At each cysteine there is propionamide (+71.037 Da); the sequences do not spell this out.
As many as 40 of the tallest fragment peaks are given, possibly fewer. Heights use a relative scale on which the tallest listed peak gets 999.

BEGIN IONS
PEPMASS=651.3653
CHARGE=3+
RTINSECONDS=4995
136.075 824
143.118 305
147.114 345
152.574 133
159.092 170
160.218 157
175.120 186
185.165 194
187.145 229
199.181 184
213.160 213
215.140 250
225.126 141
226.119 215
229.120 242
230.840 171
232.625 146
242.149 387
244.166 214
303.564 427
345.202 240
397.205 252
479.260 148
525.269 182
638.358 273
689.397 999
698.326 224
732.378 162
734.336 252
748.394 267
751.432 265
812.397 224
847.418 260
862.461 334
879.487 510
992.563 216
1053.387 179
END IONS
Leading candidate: VIM[Oxidation]DSTALLIQLLQSYK
Estimated confidence: 99%
Not ruled out: none close
Modified residues: oxidation on M3
Calculated mass: 1951.0700 Da
Intensity explained: 45%
Bond coverage: 10 of 16
From protein: Tripartite motif containing 16 (TRIM16, A0AAA9SRA4)
Residues: 350-366
Organism: Bos taurus
Neutral mass: 1951.074 Da
Assignments: y1 (147.114) | y3 (397.205) | y4 (525.269) | y5 (638.358) | y6 (751.432) | y7 (879.487) | y8 (992.563) | b2 (213.160) | b7 (734.336) | b8 (847.418) | y7-NH3 (862.461) | a2 (185.165) | internal IQ (242.149) | immonium Y (136.075)

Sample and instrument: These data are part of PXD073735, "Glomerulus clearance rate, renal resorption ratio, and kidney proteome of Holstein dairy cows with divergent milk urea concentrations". Species of origin: Bos taurus. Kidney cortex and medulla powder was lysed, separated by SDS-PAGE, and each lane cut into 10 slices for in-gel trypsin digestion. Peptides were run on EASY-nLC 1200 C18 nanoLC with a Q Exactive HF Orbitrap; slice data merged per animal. Experimental condition: strain: German Holstein; material: kidney cortex and medulla; medium: total mixed ration, 15% crude protein. The peptides come from proteins digested with trypsin. Which instrument? Q Exactive HF.